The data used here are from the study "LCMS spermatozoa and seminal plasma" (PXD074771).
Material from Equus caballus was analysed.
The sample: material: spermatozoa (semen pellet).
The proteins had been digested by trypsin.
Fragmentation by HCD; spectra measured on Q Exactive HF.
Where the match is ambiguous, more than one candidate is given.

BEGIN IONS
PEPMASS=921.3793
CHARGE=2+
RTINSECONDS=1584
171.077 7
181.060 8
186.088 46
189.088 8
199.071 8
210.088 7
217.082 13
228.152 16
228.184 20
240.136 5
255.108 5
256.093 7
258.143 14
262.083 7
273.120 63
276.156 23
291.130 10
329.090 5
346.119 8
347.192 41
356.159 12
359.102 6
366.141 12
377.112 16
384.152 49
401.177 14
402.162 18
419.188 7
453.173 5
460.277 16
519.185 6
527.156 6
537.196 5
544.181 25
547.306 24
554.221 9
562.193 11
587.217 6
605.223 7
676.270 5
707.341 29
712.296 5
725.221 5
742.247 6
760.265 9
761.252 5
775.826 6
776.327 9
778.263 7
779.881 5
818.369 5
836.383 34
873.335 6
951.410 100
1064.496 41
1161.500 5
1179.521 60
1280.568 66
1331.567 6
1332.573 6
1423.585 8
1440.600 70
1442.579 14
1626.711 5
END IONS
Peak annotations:
- y2+, 276.156
- y3+, 347.192
- y4+, 460.277
- y5+, 547.306
- y6+, 707.341
- y7+, 836.383
- y8+, 951.410
- y9+, 1064.496
- y10+, 1179.521
- y11+, 1280.568
- y12+, 1440.600
- b2+, 217.082
- b4+, 402.162
- b5+, 562.193
- b7+, 778.263
- y2-H2O+, 258.143
- y7-H2O+, 818.369
- y10-H2O+, 1161.500
- y12-NH3+, 1423.585
- y12-NH3++, 712.296
- y13-H2O++, 775.826
- y13-NH3++, 776.327
- b2-H2O+, 199.071
- b3-H2O+, 256.093
- b4-H2O+, 384.152
- b5-H2O+, 544.181
- b8-H2O+, 873.335
- a2+, 189.088
- int GQ, 186.088
- int SGQ-H2O, 255.108
- int SGQ, 273.120
- int GQC(+57.02), 346.119
- int C(+57.02)TD-H2O, 359.102
- int C(+57.02)TD, 377.112
ID: ESGQC(+57.02)TDIDEC(+57.02)SLAEK
Match probability: 99%
Calculated mass: 1840.7455 Da
Error: -0.8 ppm
Bonds covered: 12 of 15
Order not fixed by the main ion series: E1-S2, G3-Q4, E15-K16